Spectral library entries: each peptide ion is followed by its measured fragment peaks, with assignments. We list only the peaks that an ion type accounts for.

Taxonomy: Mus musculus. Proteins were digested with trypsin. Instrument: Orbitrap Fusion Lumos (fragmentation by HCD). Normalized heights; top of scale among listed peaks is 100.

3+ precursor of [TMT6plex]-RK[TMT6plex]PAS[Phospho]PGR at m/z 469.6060
	"112.087","6" <imm(R-NH3)>
	"158.092","4" <y1-NH3>
	"175.119","21" <y1>
	"230.170","21" <tag ion>
	"312.167","7" <y3-NH3>
	"329.194","36" <y3>
	"363.755","5" <b2-NH3^2>
	"372.269","6" <b2^2>
	"386.272","6" <b1>
	"398.216","3" <y4-H3PO4>
	"436.948","100" <prec-H3PO4^3>
	"447.800","6" <b4-NH3^2>
	"456.314","6" <b4^2>
	"462.286","8" <y7-H3PO4^2>
	"490.825","36" <b5-H3PO4^2>
	"566.305","12" <y6-H3PO4>
P(correct): 95%

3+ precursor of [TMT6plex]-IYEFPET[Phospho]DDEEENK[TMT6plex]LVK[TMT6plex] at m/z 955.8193
	"120.081","4" <imm(F)>
	"136.076","9" <imm(Y)>
	"199.107","4" <int. PE-CO>
	"227.103","4" <int. PE>
	"230.170","100" <tag ion>
	"259.093","4" <int. EE>
	"265.118","3" <int. YE-CO>
	"293.113","6" <int. YE>
	"315.260","27" <a1>
	"343.255","36" <b1>
	"376.276","32" <y1>
	"473.348","3" <y4^2>
	"475.345","11" <y2>
	"478.323","3" <a2>
	"506.319","22" <b2>
	"530.369","7" <y5^2>
	"588.429","9" <y3>
	"607.367","13" <a3>
	"635.362","39" <b3>
	"659.413","3" <y7^2>
	"714.435","4" <int. ENK[TMT6plex]L>
	"723.933","4" <y8^2>
	"724.436","7" <y8^2 iso1>
	"754.435","13" <a4>
	"781.448","4" <y9^2>
	"781.951","5" <y9^2 iso1>
	"782.430","25" <b4>
	"880.482","5" <y11-H3PO4^2>
	"923.161","5" <prec-H3PO4^3>
	"993.527","7" <y13-H3PO4^2>
	"994.029","15" <y13-H3PO4^2 iso1>
	"1008.521","4" <b6>
	"1059.725","3" <y5>
	"1067.059","4" <y14-H3PO4^2>
	"1206.592","4" <b8-H3PO4>
	"1986.037","4" <y13-H3PO4>
P(correct): 99%

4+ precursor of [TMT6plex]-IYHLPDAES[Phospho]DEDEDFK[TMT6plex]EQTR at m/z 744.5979
	"110.071","33" <imm(H)>
	"136.076","3" <imm(Y)>
	"175.119","11" <y1>
	"185.092","10" <int. PD-CO>
	"213.087","23" <int. PD>
	"230.170","29" <tag ion>
	"276.167","3" <y2>
	"284.124","12" <int. PDA>
	"315.260","15" <a1>
	"322.192","22" <b3^2>
	"343.254","41" <b1>
	"404.225","9" <y3>
	"413.167","3" <int. PDAE>
	"478.323","9" <a2>
	"484.774","5" <b6^2>
	"506.318","100" <b2>
	"519.301","28" <y6^2>
	"533.268","3" <y4>
	"576.815","6" <y7^2>
	"615.382","29" <a3>
	"632.331","6" <y8-H2O^2>
	"641.336","21" <y8^2>
	"643.377","82" <b3>
	"698.849","6" <y9^2>
	"728.466","7" <a4>
	"754.366","5" <y10-H2O^2>
	"754.866","5" <y10-H2O^2 iso1>
	"756.461","16" <b4>
	"763.370","14" <y10^2>
	"820.884","4" <y11^2>
	"855.394","13" <y12-H3PO4^2>
	"919.917","9" <y13-H3PO4^2>
	"955.434","24" <y14-H3PO4^2>
	"1012.948","20" <y15-H3PO4^2>
	"1037.595","7" <y6>
	"1061.474","12" <y16-H3PO4^2>
	"1152.623","3" <y7>
	"1709.772","3" <y12-H3PO4>
P(correct): 99%

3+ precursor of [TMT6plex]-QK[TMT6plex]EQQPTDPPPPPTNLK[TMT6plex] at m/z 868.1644
	"167.118","9" <int. PP-CO>
	"195.113","16" <int. PP>
	"230.170","83" <tag ion>
	"358.230","12" <b1>
	"358.247","8" <b2^2>
	"376.276","31" <y1>
	"401.255","9" <y5^2>
	"422.769","8" <b3^2>
	"449.782","42" <y6^2>
	"486.798","27" <b4^2>
	"489.359","17" <y2>
	"498.308","26" <y7^2>
	"507.257","8" <int. PPPTN>
	"546.835","19" <y8^2>
	"550.828","63" <b5^2>
	"603.403","14" <y3>
	"640.873","7" <b7-H2O^2>
	"649.879","12" <b7^2>
	"698.387","14" <b8-H2O^2>
	"704.452","14" <y4>
	"707.391","74" <b8^2>
	"715.489","12" <b2>
	"801.505","57" <y5>
	"816.536","10" <a3>
	"844.528","11" <b3>
	"898.557","100" <y6>
	"944.593","17" <a4>
	"972.589","17" <b4>
	"977.601","8" <y7-H2O>
	"995.610","86" <y7>
	"1072.651","10" <a5>
	"1092.662","26" <y8>
	"1100.647","37" <b5>
	"1189.714","14" <y9>
	"1413.779","29" <b8>
P(correct): 99%